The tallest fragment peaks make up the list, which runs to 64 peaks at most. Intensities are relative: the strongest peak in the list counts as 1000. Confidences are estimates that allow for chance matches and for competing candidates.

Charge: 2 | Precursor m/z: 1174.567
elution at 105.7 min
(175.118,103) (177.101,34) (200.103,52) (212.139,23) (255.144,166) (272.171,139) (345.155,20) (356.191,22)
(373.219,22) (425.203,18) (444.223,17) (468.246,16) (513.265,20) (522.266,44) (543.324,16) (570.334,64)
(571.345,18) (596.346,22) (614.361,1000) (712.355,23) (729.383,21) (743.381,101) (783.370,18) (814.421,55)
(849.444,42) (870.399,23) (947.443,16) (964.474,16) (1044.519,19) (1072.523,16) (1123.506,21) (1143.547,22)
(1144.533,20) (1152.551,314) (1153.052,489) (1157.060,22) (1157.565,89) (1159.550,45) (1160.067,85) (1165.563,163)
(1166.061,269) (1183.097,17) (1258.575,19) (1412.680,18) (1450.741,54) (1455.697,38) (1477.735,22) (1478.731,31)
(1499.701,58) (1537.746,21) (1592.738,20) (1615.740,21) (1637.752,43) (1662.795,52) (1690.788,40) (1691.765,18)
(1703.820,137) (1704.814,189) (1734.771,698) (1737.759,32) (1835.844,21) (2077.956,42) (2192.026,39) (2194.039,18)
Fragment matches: no ion series assigned
Interpretation: unidentified

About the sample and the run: Organisms in this study: Alteromonas macleodii and Ruegeria pomeroyi DSS-3. Sample details: strain: DSS-3; material: cells; medium: acetate. The digestion used trypsin. Note that the instrument was Orbitrap Fusion.